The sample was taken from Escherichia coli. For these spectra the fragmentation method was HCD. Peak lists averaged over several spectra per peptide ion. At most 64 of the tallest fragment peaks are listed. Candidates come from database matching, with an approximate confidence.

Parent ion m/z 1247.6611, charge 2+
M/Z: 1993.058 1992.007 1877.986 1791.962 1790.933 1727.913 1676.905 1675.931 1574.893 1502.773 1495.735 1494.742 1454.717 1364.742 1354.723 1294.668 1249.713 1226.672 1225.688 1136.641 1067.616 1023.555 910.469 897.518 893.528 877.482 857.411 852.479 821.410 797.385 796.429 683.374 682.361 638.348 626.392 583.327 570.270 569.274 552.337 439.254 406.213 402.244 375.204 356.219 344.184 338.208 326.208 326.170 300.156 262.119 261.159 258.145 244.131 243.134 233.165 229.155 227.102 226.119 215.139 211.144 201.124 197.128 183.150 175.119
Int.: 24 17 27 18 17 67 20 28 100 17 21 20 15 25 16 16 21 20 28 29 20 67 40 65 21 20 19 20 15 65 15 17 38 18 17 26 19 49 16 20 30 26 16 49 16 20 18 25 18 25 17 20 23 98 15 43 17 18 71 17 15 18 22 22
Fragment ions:
406.213 → y3 +MQK
569.274 → y4 +Y
682.361 → y5 +I
797.385 → y6 +D
910.469 → y7 +L
1023.555 → y8 +L
1136.641 → y9 +I
1249.713 → y10 +L
1364.742 → y11 +D
1574.893 → y13 +PI
1675.931 → y14 +T
1790.933 → y15 +D
1877.986 → y16 +S
1992.007 → y17 +N
243.134 → b2 +EI
356.219 → b3 +I
258.145 → y2-17
338.208 → b3-18
1454.717 → b13-17
215.139 → a2
183.150 → int PI-28
211.144 → int PI
233.165 → int IF-28
261.159 → int IF
262.119 → int FN
326.170 → int PID
375.204 → int IFN
439.254 → int PIDL
552.337 → int PIDLI
570.270 → y4 isotope
683.374 → y5 isotope
1791.962 → y15 isotope
Leading candidate: EIIFNSDTPIDLILLDIYMQK
Certainty: 0.99
Theoretical neutral mass: 2493.3077 Da | Share of listed intensity explained: 59% | Protein match: Transcriptional regulatory protein DcuR (dcuR, P0AD01) | Protein positions: 41-61 | Order not fixed by the main ion series: E1-I2, P9-I10, M19-K21